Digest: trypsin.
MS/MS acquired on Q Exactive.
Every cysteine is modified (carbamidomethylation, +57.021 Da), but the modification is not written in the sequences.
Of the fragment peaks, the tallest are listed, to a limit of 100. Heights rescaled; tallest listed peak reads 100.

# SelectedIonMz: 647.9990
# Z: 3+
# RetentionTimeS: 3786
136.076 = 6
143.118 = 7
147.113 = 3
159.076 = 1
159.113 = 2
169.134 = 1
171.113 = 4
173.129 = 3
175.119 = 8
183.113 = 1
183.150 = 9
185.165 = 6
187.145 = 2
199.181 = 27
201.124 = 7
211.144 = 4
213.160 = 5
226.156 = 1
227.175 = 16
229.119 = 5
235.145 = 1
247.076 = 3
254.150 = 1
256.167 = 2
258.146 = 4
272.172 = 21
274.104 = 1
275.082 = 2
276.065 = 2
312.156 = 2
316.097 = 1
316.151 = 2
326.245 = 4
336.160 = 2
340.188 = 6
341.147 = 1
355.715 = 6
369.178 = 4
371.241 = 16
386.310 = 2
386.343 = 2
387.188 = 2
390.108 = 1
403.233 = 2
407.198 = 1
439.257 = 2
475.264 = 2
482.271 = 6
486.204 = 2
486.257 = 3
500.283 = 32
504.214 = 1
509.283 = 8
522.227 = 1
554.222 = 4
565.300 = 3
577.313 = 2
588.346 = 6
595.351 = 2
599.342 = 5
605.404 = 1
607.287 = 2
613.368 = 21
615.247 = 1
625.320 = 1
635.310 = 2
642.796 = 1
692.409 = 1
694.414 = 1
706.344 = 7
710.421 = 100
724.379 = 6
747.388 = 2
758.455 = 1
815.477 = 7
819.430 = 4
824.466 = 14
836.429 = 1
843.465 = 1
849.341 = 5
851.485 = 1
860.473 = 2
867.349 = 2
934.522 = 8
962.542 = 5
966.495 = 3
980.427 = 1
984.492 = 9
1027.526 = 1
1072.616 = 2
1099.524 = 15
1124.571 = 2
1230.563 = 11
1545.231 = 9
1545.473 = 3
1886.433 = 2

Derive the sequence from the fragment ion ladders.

The precursor ion (m/z 647.9990, charge 3+) has a neutral mass of 1940.975 Da.

With water plus a proton (19.018) as the starting point, the y ladder from the C-terminus reads:
y1 175.119: +156.101 = R
y2 272.172: +97.053 = P
y3 371.241: +99.069 = V
y4 500.283: +129.042 = E
y5 613.368: +113.085 = L/I
y6 710.421: +97.053 = P
y7 824.466: +114.045 = N
y8 984.492: +160.026 = C(+57.02)
y9 1099.524: +115.032 = D
y10 1230.563: +131.039 = M
Gap between the last y ion and the whole peptide (MH+): 711.42 = a stretch of undetermined residues

Series: b; read from: N-terminus; start: a proton (1.007):
b2 227.175: +226.168 = tentatively L/I + L/I
b3 326.245: +99.070 = V
b? 599.342: +273.097 = a mass that would fit C(+57.02) + L/I, or S + W
b? 843.465: +244.123 = a mass that would fit F + P, or L/I + M

Given the precursor mass, the b ion at 599.342 and the y ion at 1230.563 break bonds that are 113.08 apart: L/I

Putting the steps together: [226.168 Da]V[273.097 Da]LMDCNPLEVPR. This is not a full sequence. Any L could be I.

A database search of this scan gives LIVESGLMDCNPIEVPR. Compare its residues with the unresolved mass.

226.168 = LI (calculated 226.168)
273.097 = ESG (calculated 273.096)
The whole peptide comes to 1940.970 Da, against 1940.975 measured.

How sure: 99%
Annotation: int GL-CO (143.118), int GL (171.113), y1 (175.119), int PI-CO (183.150), int IV-CO (185.165), a2 (199.181), int VE-CO (201.124), int PI (211.144), int IV (213.160), b2 (227.175), int VE (229.119), int MD (247.076), int SGL (258.146), y2 (272.172), int ESG (274.104), int CN (275.082), int DC (276.065), int VES (316.151), b3 (326.245), int PIE (340.188), y6²⁺ (355.715), y3 (371.241), int ESGL (387.188), int DCN (390.108), int PIEV (439.257), y4-H2O (482.271), y4 (500.283), b6 (599.342), y5 (613.368), y6-H2O (692.409), b7-H2O (694.414), y6 (710.421), a8 (815.477), y7 (824.466), b8 (843.465), y8 (984.492), y9 (1099.524), y10 (1230.563)